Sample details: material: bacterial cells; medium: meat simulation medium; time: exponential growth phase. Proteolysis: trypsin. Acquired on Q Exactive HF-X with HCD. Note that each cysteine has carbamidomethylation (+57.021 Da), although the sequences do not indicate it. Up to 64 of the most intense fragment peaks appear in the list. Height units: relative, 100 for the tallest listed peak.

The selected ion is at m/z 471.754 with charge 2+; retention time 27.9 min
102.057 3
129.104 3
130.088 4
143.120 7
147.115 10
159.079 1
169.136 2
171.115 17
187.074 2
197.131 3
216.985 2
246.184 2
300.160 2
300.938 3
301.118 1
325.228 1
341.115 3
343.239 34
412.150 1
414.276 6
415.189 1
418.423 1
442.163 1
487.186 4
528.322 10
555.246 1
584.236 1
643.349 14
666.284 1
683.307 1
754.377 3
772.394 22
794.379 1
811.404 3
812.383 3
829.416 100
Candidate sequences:
* IGEDNAPVK (confident)
PTMs: none
Elemental formula: C40H67N11O15
Monoisotopic mass: 941.4818 Da
Matched intensity: 92%
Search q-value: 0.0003
Measured neutral mass: 941.493 Da
Assigned peaks:
102.057,immonium E
129.104,y1-H2O
130.088,y1-NH3
143.120,a2
147.115,y1
159.079,int(GE-CO)
169.136,int(PV-CO)
171.115,b2
187.074,int(GE)
197.131,int(PV)
246.184,y2
300.160,b3
301.118,int(DNA)
325.228,y3-H2O
343.239,y3
414.276,y4
415.189,b4
528.322,y5
643.349,y6
754.377,y7-H2O
772.394,y7
811.404,y8-H2O
812.383,y8-NH3
829.416,y8